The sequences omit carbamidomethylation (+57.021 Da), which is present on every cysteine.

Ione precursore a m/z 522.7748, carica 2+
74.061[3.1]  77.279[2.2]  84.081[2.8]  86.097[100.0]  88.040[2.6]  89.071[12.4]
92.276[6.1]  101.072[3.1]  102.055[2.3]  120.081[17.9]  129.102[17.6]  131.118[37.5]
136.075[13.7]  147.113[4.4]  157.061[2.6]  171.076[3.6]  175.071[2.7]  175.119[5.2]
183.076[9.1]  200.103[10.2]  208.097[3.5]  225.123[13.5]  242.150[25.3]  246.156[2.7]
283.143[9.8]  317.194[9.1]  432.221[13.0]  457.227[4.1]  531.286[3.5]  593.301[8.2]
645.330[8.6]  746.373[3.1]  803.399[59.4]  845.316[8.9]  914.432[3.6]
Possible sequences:
1. LQGTNVDAAR - near certain, 99%
Molecular formula: C42H73N15O16
Theoretical neutral mass: 1043.5360 Da
Precursor error: -0.9 ppm
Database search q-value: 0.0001
From protein: Succinate--CoA ligase [ADP-forming] subunit beta, mitochondrial (SCS1, B8BS06)
Position in protein: 363-372
Precursor neutral mass: 1043.535 Da
Order not shown by the fragments: L1-Q2
Fragment annotation: {"74.061": "imm(T)", "86.097": "imm(L/I)", "88.040": "imm(D)", "101.072": "imm(Q)", "175.119": "y1", "225.123": "b2-NH3", "242.150": "b2", "246.156": "y2", "317.194": "y3", "432.221": "y4", "457.227": "y9-H2O^2", "531.286": "y5", "645.330": "y6", "746.373": "y7", "803.399": "y8", "914.432": "y9-NH3"}

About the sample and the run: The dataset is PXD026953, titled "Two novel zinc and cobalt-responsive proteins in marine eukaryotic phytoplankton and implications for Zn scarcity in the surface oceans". Recorded for this sample: organism: Thalassiosira pseudonana; strain: CCMP1335; material: whole cells; treatment: zinc added (no cobalt); time: log phase; medium: EDTA-buffered trace metal seawater medium. Protease used: trypsin. Acquisition instrument: Q Exactive.